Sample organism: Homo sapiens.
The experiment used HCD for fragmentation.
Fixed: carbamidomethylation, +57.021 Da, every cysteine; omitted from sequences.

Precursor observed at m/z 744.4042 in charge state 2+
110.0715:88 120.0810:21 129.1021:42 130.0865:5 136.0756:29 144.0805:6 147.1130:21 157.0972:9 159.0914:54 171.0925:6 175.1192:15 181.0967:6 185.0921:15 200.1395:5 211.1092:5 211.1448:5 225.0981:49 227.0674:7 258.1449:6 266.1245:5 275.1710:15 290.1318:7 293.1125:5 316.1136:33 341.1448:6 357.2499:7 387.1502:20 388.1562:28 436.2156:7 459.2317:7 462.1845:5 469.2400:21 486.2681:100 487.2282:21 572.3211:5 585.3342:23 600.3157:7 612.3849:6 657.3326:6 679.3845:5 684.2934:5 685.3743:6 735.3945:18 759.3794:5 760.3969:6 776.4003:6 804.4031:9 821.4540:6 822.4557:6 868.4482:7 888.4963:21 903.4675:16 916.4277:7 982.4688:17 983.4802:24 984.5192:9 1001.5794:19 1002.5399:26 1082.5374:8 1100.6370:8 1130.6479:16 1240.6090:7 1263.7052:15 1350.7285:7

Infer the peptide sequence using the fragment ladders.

Taking the precursor at m/z 744.4042 with its charge of 2+, we get a neutral mass of 1486.794 Da.

y series, read from the C-terminus, beginning at water plus a proton (19.018):
y1 147.1130: +128.0952 = K
y2 275.1710: +128.0580 = Q
y4 486.2681: +211.0971 = a gap that could be N + P
y5 585.3342: +99.0661 = V
y(n) 888.4963: +303.1621 = a gap that could be F + R
y(n) 1001.5794: +113.0831 = L/I
y(n) 1100.6370: +99.0576 = V
y(n) 1263.7052: +163.0682 = Y
y(n) 1350.7285: +87.0233 = S
The last y ion falls 137.07 short of MH+, which corresponds to H

Starting from a proton (1.007), the b series reads from the N-terminus:
b2 225.0981: +224.0908 = a gap that could be H + S
b3 388.1562: +163.0581 = Y
b4 487.2282: +99.0720 = V
b5 600.3157: +113.0875 = L/I
b6 657.3326: +57.0169 = G
b7 804.4031: +147.0705 = F
b8 903.4675: +99.0644 = V
b9 1002.5399: +99.0724 = V

Combined: HSYVLGFVV[gap 211.0971]QK. These steps give only the mass of each gap. I and L are not distinguished.

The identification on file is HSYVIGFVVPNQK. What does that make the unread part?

Gap 211.0971 -> PN (211.096)
The peptide's calculated mass is 1486.793 Da.

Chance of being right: 0.99
Annotation: 486.2681: y4, 110.0715: imm. H, 225.0981: b2, 129.1021: y1-H2O, 136.0756: imm. Y, 388.1562: b3, 1002.5399: b9, 585.3342: y5, 487.2282: b4, 888.4963: y8, 120.0810: imm. F, 147.1130: y1, 469.2400: y4-NH3, 1001.5794: y9, 735.3945: precursor-H2O++, 903.4675: b8, 275.1710: y2, 1263.7052: y11, 804.4031: b7, 984.5192: b9-H2O, 1100.6370: y10, 600.3157: b5, 1350.7285: y12, 459.2317: a4, 258.1449: y2-NH3, 657.3326: b6, 572.3211: a5, 130.0865: y1-NH3